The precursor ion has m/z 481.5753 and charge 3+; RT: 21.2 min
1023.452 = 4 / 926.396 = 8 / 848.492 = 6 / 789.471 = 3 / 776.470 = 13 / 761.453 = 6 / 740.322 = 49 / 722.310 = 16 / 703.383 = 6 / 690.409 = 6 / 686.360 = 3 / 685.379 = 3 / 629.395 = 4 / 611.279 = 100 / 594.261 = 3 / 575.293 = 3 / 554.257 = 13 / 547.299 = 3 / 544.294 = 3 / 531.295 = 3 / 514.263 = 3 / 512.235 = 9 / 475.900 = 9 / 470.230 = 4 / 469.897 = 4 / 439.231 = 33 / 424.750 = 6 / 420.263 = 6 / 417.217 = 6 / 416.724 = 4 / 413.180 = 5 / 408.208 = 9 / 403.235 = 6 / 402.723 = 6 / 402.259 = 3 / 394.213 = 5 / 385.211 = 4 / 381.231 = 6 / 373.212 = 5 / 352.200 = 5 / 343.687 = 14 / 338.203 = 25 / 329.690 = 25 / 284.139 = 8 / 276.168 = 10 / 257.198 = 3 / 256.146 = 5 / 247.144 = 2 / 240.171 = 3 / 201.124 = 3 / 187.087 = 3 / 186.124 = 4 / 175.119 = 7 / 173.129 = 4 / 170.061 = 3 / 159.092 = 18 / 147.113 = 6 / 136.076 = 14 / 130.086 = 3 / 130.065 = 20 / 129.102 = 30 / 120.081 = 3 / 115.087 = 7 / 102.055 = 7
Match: KKYPWEGDYTR
Confidence: firm, 99%
Mods: none
Calculated mass: 1441.6990 Da
Precursor mass error: +3.5 ppm
Matched intensity: 66%
Protein's organism: Cellulophaga lytica
Precursor neutral mass: 1441.704 Da
Peak identities: 175.119 (y1+) | 276.168 (y2+) | 439.231 (y3+) | 554.257 (y4+) | 611.279 (y5+) | 740.322 (y6+) | 926.396 (y7+) | 1023.452 (y8+) | 512.235 (y8++) | 257.198 (b2+) | 129.102 (b2++) | 420.263 (b3+) | 703.383 (b5+) | 352.200 (b5++) | 416.724 (b6++) | 594.261 (y5-NH3+) | 722.310 (y6-H2O+) | 240.171 (b2-NH3+) | 403.235 (b3-NH3+) | 685.379 (b5-H2O+) | 686.360 (b5-NH3+) | 343.687 (b5-NH3++) | 408.208 (b6-NH3++) | 475.900 (precursor-NH3+++) | 256.146 (int PW-CO) | 284.139 (int PW) | 413.180 (int PWE) | 102.055 (Imm-E) | 136.076 (Imm-Y) | 159.092 (Imm-W)

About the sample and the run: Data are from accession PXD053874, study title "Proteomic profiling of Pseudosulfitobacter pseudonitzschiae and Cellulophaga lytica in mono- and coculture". The study covers Cellulophaga lytica and Pseudosulfitobacter pseudonitzschiae. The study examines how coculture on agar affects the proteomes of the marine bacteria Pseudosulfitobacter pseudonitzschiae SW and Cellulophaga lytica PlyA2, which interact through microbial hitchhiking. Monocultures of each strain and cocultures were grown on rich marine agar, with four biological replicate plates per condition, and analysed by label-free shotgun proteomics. Protein cleavage by trypsin. Setup: Orbitrap Exploris 480, HCD.